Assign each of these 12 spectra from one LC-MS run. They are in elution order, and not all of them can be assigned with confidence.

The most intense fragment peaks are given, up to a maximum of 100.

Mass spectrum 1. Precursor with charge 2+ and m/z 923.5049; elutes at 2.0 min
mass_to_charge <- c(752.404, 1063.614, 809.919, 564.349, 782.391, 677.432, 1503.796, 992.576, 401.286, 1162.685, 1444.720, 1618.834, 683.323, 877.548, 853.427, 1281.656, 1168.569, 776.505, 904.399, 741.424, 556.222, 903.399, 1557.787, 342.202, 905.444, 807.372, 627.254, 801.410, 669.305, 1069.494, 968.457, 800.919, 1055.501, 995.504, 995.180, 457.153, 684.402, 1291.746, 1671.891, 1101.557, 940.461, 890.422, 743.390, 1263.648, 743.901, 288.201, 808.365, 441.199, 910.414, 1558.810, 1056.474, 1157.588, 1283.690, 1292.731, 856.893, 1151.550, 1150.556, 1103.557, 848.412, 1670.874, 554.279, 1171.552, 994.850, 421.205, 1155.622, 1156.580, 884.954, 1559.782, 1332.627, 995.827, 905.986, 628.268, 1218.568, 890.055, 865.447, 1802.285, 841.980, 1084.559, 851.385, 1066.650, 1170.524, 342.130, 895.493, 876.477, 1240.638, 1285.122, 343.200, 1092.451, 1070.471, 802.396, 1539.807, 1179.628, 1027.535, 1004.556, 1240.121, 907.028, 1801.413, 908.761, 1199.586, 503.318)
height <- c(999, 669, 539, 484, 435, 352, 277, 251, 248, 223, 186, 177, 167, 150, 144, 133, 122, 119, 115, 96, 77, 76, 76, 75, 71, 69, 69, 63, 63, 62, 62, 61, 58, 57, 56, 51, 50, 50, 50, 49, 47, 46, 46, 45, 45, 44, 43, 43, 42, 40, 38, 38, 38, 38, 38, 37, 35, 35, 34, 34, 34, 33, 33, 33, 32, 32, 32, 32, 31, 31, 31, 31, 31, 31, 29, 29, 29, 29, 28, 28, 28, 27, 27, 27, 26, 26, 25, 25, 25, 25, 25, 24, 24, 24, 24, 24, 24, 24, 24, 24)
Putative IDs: {"LIDPDEVADTVLYLIR picked at isotope +1": "99%"}
Peak annotations: 288.201: y2, 342.130: int. PDE, 342.202: b3, 401.286: y3, 441.199: int. IDPD, 457.153: int. DPDE, 503.318: int. LYLI, 554.279: b5, 564.349: y4, 677.432: y5, 683.323: b6, 743.390: y13-H2O++, 752.404: y13++, 776.505: y6, 782.391: b7, 800.919: y14-H2O++, 801.410: y14-NH3++, 809.919: y14++, 853.427: b8, 877.548: y7, 940.461: a9, 968.457: b9, 992.576: y8, 1063.614: y9, 1069.494: b10, 1150.556: b11-H2O, 1151.550: b11-H2O M+1, 1162.685: y10, 1168.569: b11, 1263.648: b12-H2O, 1281.656: b12, 1444.720: b13, 1503.796: y13, 1539.807: b14-H2O, 1557.787: b14, 1618.834: y14, 1670.874: b15, 1671.891: b15 M+1

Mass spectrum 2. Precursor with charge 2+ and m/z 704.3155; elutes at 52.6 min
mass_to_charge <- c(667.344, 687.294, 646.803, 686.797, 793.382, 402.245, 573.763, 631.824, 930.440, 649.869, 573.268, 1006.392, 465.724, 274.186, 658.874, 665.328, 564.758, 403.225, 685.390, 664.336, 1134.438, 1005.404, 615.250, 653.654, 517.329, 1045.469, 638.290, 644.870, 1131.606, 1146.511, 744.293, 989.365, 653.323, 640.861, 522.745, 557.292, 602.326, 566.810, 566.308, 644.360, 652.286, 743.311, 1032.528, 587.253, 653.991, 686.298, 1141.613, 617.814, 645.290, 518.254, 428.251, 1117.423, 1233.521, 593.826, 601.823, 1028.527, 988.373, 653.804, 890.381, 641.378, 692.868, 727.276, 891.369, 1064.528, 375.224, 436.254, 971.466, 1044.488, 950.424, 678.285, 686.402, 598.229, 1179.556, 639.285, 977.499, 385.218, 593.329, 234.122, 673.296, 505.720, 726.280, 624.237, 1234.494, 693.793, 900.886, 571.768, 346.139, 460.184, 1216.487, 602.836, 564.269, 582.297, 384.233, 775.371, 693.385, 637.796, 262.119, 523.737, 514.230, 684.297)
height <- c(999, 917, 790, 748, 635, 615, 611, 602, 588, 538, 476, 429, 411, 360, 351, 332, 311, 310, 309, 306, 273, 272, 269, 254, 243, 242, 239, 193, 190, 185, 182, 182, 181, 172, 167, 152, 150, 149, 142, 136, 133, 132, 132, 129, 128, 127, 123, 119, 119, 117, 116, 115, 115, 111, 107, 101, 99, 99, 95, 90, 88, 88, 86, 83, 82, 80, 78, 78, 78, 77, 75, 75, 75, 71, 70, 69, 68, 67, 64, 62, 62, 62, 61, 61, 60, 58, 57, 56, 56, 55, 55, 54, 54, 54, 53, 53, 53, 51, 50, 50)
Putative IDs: {"N[+0.9840]FTNHQ[+0.9840]FDQVR": "70%", "N[+0.9840]FTNHQFDQ[+0.9840]VR": "10%", "NFTN[+0.9840]HQ[+0.9840]FDQVR": "10%", "NFTN[+0.9840]HQFDQ[+0.9840]VR": "5%"}
Positional isomers that this scan does not fully resolve.
Peak annotations (top candidate): 274.186: y2, 346.139: b3-H2O, 384.233: y3-H2O, 385.218: y3-NH3, 402.245: y3, 460.184: b4-H2O, 465.724: y7++, 514.230: y8-NH3++, 522.745: y8++, 564.269: y9-H2O++, 564.758: y9-NH3++, 573.268: y9++, 587.253: a5, 598.229: b5-NH3, 615.250: b5, 637.796: y10-H2O++, 638.290: y10-NH3++, 646.803: y10++, 664.336: y5, 726.280: b6-H2O, 744.293: b6, 775.371: y6-H2O, 793.382: y6, 891.369: b7, 930.440: y7, 988.373: b8-H2O, 989.365: b8-NH3, 1006.392: b8, 1044.488: y8, 1117.423: b9-NH3, 1134.438: b9, 1216.487: b10-NH3, 1233.521: b10

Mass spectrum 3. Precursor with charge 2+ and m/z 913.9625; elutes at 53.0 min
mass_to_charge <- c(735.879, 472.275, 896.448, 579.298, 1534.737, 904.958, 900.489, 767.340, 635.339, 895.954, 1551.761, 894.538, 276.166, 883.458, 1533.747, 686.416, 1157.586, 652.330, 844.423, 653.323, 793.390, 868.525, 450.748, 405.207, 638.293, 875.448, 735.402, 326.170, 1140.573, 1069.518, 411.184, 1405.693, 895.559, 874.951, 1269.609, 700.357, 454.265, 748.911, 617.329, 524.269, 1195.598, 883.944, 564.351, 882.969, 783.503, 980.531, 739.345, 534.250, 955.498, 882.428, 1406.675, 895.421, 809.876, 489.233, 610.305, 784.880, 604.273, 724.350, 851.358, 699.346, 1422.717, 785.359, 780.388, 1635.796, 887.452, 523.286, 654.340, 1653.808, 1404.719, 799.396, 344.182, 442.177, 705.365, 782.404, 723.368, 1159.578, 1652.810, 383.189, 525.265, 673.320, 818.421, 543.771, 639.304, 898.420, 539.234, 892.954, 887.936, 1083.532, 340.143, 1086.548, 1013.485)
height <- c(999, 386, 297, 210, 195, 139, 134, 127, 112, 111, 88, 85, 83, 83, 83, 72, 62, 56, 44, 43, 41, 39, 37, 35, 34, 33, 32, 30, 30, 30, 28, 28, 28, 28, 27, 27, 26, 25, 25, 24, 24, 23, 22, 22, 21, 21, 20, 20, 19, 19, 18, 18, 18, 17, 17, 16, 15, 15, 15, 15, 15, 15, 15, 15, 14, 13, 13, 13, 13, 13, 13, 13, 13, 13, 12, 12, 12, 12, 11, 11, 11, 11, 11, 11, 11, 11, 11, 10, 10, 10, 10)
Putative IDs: {"QIDAIEAGEPIRQ[+0.9840]ETR": "99%"}
Peak annotations: 276.166: y2, 405.207: y3, 411.184: b4-NH3, 523.286: b5-H2O, 524.269: b5-NH3, 534.250: y4, 579.298: y10++, 652.330: b6-H2O, 673.320: y5-NH3, 700.357: y12++, 723.368: b7-H2O, 724.350: b7-NH3, 735.879: y13++, 780.388: b8-H2O, 784.880: y14-NH3++, 793.390: y14++, 883.458: y7-NH3, 900.489: y7, 904.958: parent-H2O++, 1069.518: y9-NH3, 1086.548: y9, 1140.573: y10-NH3, 1157.586: y10, 1269.609: y11-NH3, 1404.719: b13-H2O, 1405.693: b13-NH3, 1422.717: b13, 1533.747: b14-H2O, 1534.737: b14-NH3, 1551.761: b14, 1635.796: b15-NH3, 1652.810: b15, 1653.808: b15 M+1

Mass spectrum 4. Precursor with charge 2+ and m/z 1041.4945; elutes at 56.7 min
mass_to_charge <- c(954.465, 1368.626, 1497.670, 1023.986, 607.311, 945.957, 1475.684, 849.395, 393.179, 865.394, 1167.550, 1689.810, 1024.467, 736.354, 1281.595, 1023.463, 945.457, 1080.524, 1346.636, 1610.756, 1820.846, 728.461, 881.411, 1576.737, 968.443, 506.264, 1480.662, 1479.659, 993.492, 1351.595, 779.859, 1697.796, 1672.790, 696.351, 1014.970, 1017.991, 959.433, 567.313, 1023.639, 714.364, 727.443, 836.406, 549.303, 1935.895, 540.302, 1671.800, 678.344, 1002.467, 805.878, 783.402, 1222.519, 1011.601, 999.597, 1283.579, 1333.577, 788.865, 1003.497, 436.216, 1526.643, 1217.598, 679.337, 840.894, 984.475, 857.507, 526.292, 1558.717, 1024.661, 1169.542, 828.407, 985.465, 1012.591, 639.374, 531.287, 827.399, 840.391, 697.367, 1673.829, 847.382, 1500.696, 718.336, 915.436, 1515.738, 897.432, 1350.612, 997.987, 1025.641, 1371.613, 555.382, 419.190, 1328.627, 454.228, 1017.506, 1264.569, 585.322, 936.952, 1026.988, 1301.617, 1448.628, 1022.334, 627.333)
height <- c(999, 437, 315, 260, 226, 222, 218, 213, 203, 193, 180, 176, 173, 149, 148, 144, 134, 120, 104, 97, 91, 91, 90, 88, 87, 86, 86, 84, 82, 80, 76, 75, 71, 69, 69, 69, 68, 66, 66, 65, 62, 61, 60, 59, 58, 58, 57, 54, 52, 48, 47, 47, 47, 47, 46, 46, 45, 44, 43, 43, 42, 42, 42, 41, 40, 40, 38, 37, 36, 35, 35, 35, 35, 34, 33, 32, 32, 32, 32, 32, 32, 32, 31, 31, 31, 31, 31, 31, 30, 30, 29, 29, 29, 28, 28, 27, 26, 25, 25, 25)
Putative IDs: {"SSPLSLESNSSKEETIMDK": "99%"}
Specificity: one end was not made by the enzyme
Peak annotations: 393.179: y3, 454.228: b5-H2O, 506.264: y4, 540.302: int. PLSLE, 567.313: b6-H2O, 585.322: b6, 607.311: y5, 627.333: int. PLSLES, 696.351: b7-H2O, 714.364: b7, 718.336: y6-H2O, 736.354: y6, 779.859: b15-H2O++, 788.865: b15++, 805.878: y14++, 836.406: b16-H2O++, 840.391: y15-H2O++, 840.894: y15-H2O++ M+1, 847.382: y7-H2O, 849.395: y15++, 865.394: y7, 897.432: b9-H2O, 915.436: b9, 945.457: y17-H2O++, 945.957: y17-NH3++, 954.465: y17++, 959.433: b18-H2O++, 968.443: b18++, 993.492: y8, 997.987: y18++, 1002.467: b10, 1080.524: y9, 1167.550: y10, 1217.598: b12, 1264.569: y11-NH3, 1281.595: y11, 1328.627: b13-H2O, 1346.636: b13, 1350.612: y12-H2O, 1351.595: y12-NH3, 1368.626: y12, 1475.684: b14, 1479.659: y13-H2O, 1480.662: y13-H2O M+1, 1497.670: y13, 1558.717: b15-H2O, 1576.737: b15, 1610.756: y14, 1671.800: b16-H2O, 1672.790: b16-NH3, 1689.810: b16, 1697.796: y15, 1820.846: b17, 1935.895: b18

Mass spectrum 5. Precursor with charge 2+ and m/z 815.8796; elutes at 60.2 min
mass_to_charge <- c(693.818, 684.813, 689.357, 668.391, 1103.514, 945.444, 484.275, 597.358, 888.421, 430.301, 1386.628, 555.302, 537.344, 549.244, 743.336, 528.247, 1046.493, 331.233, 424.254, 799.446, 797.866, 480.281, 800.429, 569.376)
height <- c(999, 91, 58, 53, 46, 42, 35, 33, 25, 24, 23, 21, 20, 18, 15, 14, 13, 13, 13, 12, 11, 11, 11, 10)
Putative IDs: {"MLPGEGTGPEICEAAR": "90%"}
Specificity: one end was not made by the enzyme
Peak annotations: 528.247: b5, 549.244: y5, 684.813: y14-H2O++, 693.818: y14++, 743.336: b8, 888.421: y8, 945.444: y9, 1046.493: y10, 1103.514: y11, 1386.628: y14

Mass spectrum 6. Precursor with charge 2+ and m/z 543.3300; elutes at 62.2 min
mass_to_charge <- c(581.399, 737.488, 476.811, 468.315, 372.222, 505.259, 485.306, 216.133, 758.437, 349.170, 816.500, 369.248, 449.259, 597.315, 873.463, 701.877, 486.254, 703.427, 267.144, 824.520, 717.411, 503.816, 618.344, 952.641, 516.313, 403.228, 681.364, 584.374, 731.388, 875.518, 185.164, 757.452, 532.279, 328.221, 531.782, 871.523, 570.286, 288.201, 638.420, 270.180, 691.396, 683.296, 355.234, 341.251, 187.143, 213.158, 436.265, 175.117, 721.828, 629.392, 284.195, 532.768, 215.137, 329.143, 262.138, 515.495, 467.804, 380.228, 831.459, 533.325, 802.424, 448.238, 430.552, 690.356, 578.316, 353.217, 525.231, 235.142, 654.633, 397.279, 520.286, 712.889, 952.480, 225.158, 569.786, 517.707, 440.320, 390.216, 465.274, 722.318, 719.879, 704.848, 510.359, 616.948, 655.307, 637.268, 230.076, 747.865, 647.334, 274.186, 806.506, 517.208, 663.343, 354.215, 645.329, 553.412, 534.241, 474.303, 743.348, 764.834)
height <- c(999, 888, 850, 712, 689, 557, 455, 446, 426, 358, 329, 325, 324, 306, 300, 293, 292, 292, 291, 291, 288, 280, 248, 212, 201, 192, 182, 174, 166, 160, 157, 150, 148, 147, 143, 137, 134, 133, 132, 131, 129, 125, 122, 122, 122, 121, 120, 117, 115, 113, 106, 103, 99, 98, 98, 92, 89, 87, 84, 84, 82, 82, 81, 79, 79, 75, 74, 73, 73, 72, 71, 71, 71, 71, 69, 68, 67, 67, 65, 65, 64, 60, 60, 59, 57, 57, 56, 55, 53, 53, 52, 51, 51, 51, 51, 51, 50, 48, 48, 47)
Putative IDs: {"IGVVVLGVSKD": "99%"}
Specificity: one end was not made by the enzyme
Peak annotations: 262.138: y2, 270.180: b3, 341.251: a4, 349.170: y3, 355.234: int. GVVV, 369.248: b4, 372.222: int. GVSK, 440.320: a5, 448.238: y4, 467.804: b10-H2O++, 468.315: b5, 476.811: b10++, 505.259: y5, 581.399: b6, 618.344: y6, 638.420: b7, 717.411: y7, 737.488: b8, 806.506: b9-H2O, 824.520: b9

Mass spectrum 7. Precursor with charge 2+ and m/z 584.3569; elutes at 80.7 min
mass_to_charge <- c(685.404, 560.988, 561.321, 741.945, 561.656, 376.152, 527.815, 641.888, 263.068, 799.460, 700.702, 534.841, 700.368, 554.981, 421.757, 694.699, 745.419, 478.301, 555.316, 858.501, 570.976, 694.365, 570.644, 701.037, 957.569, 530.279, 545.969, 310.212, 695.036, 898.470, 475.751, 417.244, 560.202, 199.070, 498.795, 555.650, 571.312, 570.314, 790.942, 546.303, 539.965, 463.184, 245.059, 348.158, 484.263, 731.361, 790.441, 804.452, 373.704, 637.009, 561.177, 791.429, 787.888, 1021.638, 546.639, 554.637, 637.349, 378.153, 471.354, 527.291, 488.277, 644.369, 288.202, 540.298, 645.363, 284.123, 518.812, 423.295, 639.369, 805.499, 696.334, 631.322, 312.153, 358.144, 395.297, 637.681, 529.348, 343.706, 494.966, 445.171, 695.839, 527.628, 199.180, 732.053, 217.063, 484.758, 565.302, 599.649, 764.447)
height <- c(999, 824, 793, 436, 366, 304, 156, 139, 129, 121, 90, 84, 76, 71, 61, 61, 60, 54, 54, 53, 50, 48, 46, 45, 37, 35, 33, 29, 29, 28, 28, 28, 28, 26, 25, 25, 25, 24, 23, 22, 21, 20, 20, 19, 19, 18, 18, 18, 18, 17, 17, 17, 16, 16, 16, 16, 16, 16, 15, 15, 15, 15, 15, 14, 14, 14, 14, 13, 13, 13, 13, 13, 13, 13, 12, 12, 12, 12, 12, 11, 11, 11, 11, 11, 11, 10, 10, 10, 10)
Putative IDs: {"IPVLTN[+0.9840]LIQR": "55%", "IPVLTNLIQ[+0.9840]R": "15%"}
Positional isomers that this scan does not fully resolve.
Peak annotations (top candidate): 310.212: b3, 395.297: a4, 423.295: b4, 518.812: y9-H2O++, 527.815: y9++, 529.348: y4, 639.369: b6, 644.369: y5, 745.419: y6, 858.501: y7, 957.569: y8

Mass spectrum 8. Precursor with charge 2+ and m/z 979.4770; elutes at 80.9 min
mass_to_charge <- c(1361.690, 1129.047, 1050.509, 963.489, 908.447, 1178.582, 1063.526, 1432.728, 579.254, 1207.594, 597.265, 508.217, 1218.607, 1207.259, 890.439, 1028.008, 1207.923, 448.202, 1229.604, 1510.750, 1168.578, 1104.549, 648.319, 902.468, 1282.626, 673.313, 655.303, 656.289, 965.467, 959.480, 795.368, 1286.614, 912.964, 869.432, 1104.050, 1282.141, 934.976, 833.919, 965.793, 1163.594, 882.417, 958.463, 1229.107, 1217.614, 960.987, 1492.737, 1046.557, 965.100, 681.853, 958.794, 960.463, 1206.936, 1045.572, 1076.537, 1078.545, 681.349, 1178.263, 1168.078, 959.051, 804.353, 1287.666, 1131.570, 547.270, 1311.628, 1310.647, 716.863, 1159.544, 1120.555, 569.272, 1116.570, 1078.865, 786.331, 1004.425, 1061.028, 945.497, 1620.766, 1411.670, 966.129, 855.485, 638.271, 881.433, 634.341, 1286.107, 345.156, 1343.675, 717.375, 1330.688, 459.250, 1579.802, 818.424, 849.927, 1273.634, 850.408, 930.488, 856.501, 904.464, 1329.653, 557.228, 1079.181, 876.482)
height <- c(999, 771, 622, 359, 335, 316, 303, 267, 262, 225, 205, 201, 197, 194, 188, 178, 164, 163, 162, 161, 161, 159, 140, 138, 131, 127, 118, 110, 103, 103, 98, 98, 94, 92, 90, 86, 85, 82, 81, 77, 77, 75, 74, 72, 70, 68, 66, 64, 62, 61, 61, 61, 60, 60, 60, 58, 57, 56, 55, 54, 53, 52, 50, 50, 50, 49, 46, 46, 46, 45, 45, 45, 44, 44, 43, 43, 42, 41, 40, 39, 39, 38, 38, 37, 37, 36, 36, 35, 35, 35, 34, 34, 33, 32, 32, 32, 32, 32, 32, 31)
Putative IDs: {"GYASFAPTLPASFTVGKED": "99%"}
Specificity: one end was not made by the enzyme
Peak annotations: 448.202: y4, 508.217: b5-H2O, 547.270: y5, 569.272: a6, 579.254: b6-H2O, 597.265: b6, 648.319: y6, 681.349: y13++, 681.853: y13++ M+1, 716.863: y14++, 795.368: b8, 833.919: y16++, 869.432: y17++, 882.417: y8, 890.439: b9-H2O, 908.447: b9, 912.964: b18++, 1050.509: y10, 1076.537: b11, 1310.647: b13, 1343.675: y13-H2O, 1361.690: y13, 1411.670: b14, 1432.728: y14, 1492.737: b15-H2O, 1510.750: b15, 1579.802: y15

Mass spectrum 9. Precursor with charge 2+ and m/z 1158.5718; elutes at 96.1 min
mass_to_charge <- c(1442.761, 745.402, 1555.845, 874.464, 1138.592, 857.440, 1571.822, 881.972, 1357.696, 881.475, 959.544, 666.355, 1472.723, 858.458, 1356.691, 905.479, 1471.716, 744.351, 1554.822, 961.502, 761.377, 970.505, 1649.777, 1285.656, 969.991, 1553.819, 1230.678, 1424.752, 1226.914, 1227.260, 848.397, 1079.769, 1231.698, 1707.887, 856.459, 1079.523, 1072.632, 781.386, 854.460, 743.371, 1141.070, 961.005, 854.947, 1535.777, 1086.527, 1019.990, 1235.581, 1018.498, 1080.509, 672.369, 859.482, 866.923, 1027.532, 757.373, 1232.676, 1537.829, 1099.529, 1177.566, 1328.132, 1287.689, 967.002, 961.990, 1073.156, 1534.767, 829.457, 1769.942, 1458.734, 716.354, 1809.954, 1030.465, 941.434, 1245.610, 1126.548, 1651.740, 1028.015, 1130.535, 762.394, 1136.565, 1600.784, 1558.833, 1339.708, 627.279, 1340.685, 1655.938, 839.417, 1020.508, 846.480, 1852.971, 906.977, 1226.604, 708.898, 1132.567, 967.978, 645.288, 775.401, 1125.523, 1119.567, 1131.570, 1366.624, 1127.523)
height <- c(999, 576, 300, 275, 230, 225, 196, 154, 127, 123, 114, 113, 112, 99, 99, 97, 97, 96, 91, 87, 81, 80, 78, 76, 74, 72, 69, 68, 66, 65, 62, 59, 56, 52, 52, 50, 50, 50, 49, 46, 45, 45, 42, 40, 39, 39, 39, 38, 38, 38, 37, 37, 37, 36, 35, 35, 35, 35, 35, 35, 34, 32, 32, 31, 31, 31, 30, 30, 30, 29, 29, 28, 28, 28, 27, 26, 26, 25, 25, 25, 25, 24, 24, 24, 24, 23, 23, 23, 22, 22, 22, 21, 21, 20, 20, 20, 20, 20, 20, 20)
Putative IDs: {"FNDEPLKDAFPFIDQISYR picked at isotope +1": "99%"}
Peak annotations: 666.355: y5, 781.386: y6, 905.479: y15++, 941.434: b8-H2O, 961.005: y16-H2O++, 961.502: y16-NH3++, 969.991: y16++, 1018.498: y17-H2O++, 1027.532: y17++, 1030.465: b9, 1138.592: y9, 1177.566: b10, 1285.656: y10, 1356.691: y11, 1357.696: y11 M+1, 1471.716: y12, 1472.723: y12 M+1, 1534.767: b13, 1535.777: b13 M+1, 1649.777: b14, 1809.954: y15

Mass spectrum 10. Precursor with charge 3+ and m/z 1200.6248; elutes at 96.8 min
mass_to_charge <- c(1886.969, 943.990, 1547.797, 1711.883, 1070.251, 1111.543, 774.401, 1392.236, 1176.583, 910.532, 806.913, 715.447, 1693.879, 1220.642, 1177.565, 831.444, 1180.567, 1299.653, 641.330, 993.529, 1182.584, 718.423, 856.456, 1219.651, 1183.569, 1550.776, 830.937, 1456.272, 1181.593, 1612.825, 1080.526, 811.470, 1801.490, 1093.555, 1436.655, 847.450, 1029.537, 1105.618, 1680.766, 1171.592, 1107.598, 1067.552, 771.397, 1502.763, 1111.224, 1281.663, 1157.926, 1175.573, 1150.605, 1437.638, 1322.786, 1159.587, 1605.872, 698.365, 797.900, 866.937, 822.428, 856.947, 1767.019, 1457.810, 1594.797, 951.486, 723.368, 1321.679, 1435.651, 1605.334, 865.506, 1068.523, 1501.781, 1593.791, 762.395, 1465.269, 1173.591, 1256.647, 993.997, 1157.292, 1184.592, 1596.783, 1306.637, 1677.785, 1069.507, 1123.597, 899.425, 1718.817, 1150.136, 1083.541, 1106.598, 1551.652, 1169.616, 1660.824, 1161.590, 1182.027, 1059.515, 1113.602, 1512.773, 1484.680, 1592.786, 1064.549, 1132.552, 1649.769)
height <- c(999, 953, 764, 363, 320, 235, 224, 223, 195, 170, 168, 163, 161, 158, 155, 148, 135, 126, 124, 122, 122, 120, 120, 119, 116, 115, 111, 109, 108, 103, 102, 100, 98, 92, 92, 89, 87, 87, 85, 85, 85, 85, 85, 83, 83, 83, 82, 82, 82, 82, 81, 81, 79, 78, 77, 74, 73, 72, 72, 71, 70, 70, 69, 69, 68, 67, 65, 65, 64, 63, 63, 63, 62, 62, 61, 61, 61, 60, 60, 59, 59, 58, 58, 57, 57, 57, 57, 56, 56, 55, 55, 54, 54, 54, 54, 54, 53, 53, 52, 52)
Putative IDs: {"EMEPSLKGSQLVIEAVPEIPELKEEVFNSVEK picked at isotope +2": "90%"}
Peak annotations: 641.330: b12-H2O++, 698.365: b13-NH3++, 723.368: y6, 762.395: b14-H2O++, 771.397: b14++, 774.401: y13++, 797.900: b15-H2O++, 806.913: b15++, 822.428: y7, 830.937: y14++, 831.444: y14++ M+1, 847.450: b16-H2O++, 856.456: b16++, 943.990: y16++, 951.486: y8, 993.529: y17++, 1069.507: b10-H2O, 1070.251: y29+++, 1080.526: y9, 1093.555: y19++, 1182.584: b11-H2O, 1183.569: b11-NH3, 1281.663: b12-H2O, 1299.653: b12, 1321.679: y11, 1392.236: y25++, 1456.272: y26++, 1502.763: b27-H2O++, 1547.797: y13, 1594.797: b15-H2O, 1612.825: b15, 1693.879: b16-H2O, 1711.883: b16, 1886.969: y16

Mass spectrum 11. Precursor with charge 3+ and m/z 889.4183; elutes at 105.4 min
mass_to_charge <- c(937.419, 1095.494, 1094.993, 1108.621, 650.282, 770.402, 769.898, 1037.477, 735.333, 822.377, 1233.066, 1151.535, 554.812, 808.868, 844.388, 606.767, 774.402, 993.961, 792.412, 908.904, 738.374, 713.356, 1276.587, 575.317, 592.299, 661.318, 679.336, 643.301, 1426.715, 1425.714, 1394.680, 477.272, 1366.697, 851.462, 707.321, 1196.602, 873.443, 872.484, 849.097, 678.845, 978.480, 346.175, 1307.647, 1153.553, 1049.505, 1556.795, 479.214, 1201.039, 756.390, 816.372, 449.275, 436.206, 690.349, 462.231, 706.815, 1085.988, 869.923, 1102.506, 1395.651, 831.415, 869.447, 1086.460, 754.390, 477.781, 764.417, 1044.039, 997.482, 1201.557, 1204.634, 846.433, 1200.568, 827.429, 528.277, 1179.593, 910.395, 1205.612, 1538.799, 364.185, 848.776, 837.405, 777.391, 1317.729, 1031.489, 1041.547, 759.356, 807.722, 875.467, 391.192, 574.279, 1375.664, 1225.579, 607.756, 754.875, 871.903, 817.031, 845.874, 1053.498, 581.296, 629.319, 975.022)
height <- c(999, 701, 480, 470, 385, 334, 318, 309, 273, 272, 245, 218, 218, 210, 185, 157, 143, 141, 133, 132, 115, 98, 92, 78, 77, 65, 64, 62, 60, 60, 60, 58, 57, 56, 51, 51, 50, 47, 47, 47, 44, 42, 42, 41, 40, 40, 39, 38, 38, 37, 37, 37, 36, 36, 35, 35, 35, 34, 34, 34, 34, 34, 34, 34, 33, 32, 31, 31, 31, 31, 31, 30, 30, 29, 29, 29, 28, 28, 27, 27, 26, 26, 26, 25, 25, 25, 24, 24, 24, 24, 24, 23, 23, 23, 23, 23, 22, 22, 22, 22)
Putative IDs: {"ISYLDSIGEAFGLSPEDYFDDRR picked at isotope +1": "99%"}
Peak annotations: 346.175: b3-H2O, 364.185: b3, 436.206: y6++, 449.275: a4, 477.272: b4, 479.214: int. SYLD, 574.279: b5-H2O, 592.299: b5, 606.767: y9++, 650.282: y10++, 661.318: b6-H2O, 679.336: b6, 706.815: y11++, 707.321: y11++ M+1, 735.333: y12++, 764.417: a7, 774.402: b7-H2O, 792.412: b7, 808.868: y13++, 822.377: y21+++, 831.415: b8-H2O, 844.388: y14++, 908.904: y15++, 937.419: y16++, 978.480: b9, 993.961: y17++, 1031.489: b10-H2O, 1037.477: y18++, 1049.505: b10, 1085.988: y19-H2O++, 1094.993: y19++, 1095.494: y19++ M+1, 1151.535: y20++, 1233.066: y21++, 1276.587: y22++, 1366.697: b13

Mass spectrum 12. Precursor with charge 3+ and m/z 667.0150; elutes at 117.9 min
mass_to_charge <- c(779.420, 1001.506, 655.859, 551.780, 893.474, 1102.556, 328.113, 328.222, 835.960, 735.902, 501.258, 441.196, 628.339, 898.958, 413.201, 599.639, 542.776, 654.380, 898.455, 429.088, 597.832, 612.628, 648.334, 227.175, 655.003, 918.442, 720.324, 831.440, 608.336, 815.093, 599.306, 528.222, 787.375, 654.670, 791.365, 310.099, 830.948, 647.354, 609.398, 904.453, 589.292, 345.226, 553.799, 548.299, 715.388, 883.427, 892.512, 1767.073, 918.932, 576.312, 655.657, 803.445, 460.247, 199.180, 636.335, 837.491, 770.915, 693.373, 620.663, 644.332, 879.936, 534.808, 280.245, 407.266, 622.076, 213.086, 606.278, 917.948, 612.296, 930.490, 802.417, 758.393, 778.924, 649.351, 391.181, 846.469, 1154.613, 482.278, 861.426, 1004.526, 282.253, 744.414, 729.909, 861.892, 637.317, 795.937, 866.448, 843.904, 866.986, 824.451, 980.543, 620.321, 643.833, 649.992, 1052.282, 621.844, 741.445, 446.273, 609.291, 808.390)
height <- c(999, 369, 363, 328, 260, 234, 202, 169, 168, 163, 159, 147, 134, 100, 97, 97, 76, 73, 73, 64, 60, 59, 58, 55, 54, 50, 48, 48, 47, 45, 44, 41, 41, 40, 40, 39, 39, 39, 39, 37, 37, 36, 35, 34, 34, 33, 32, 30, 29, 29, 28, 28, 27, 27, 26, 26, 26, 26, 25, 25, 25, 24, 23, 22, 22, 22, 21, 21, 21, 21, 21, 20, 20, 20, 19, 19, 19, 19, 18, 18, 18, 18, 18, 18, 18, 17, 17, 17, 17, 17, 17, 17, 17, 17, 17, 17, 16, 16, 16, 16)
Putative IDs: {"DPDISYIVSALDNLVAHR picked at isotope +1": "99%"}
Peak annotations: 213.086: b2, 310.099: b3-H2O, 328.113: b3, 413.201: a4, 441.196: b4, 482.278: y4, 528.222: b5, 548.299: y10++, 597.832: y11++, 628.339: y17+++, 654.380: y12++, 735.902: y13++, 770.915: y14-NH3++, 779.420: y14++, 835.960: y15++, 893.474: y16++

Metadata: The protein sample was treated with trypsin for digestion. The instrument was LTQ Orbitrap Velos, and the fragmentation method was CID.